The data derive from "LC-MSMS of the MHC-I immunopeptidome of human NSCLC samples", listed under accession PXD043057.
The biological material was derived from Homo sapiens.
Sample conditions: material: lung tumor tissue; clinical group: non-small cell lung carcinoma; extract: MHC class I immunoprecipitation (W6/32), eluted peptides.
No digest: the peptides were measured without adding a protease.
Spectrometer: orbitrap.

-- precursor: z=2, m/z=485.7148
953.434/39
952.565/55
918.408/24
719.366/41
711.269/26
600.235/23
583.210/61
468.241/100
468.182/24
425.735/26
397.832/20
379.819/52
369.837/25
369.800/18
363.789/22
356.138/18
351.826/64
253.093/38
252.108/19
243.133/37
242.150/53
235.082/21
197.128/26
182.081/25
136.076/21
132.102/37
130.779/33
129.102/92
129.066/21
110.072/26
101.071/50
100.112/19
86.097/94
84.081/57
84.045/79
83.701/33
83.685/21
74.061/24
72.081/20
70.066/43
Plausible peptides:
1. DHSQDQQI (confidence 99%)
PTMs: none | Elemental formula: C38H59N13O17 | Precursor mass error: -0.1 ppm | Intensity explained: 37% | Bonds covered: 5 of 7 | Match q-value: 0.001 | Source protein: DBIRD complex subunit ZNF326 (ZNF326, Q5BKZ1) | Location: 476-483 | Residues whose order the peaks leave open: D1-H2, S3-Q4
Fragment matches:
132.10  y1
253.09  b2
468.18  b4
583.21  b5
711.27  b6
356.14  b6^2
242.15  y2-H2O
243.13  y2-NH3
235.08  b2-H2O
84.05  immonium Q-NH3
86.10  immonium L/I
101.07  immonium Q
110.07  immonium H